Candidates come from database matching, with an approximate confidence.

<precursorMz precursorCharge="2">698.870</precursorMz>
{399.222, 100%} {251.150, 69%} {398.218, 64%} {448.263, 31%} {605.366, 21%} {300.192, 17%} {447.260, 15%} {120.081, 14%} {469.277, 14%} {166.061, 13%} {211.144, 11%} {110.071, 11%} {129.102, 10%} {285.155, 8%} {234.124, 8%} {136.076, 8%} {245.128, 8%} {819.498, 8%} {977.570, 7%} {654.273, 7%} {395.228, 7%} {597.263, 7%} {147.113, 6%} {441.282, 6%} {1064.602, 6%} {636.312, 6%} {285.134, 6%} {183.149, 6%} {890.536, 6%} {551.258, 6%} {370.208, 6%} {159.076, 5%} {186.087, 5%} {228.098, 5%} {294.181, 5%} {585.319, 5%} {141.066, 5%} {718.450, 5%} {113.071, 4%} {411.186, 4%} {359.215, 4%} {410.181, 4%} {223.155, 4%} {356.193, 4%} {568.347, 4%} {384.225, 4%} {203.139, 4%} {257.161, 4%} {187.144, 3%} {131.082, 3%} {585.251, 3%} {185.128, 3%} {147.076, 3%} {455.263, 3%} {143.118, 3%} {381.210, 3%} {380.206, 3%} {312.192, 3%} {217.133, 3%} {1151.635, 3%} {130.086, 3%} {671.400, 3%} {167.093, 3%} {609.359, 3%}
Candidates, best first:
1) GTSSSSATLPITFK (secure)
PTMs: none; Molecular formula: C61H101N15O22; Monoisotopic mass: 1395.7246 Da; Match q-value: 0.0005; Organism: Bos taurus; Precursor neutral mass: 1395.725 Da; Cleavage: one end was not made by the enzyme; Order not shown by the fragments: G1-T2, P10-I11
Ions assigned:
mz,ion
120.08,imm F
129.10,y1-H2O
130.09,y1-NH3
131.08,a2
141.07,b2-H2O
147.11,y1
159.08,b2
228.10,b3-H2O
294.18,y2
395.23,y3
605.37,y5
718.45,y6
819.50,y7
890.54,y8
977.57,y9
1064.60,y10
1151.64,y11

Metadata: The sample derives from Bos taurus. Rod outer segments in LiP buffer, calmodulin titration, 5 min proteinase K or water, boiled, deoxycholate, TCEP/iodoacetamide, trypsin/Lys-C, C18 cleanup; Easy-nLC 1200 C18 120 min gradient, Orbitrap Exploris 480, 41-window DIA; pooled DDA for library. Recorded for this sample: material: rod outer segment membranes. Digestion of the proteins employed trypsin. Fragmentation by HCD; spectra measured on Orbitrap Exploris 480.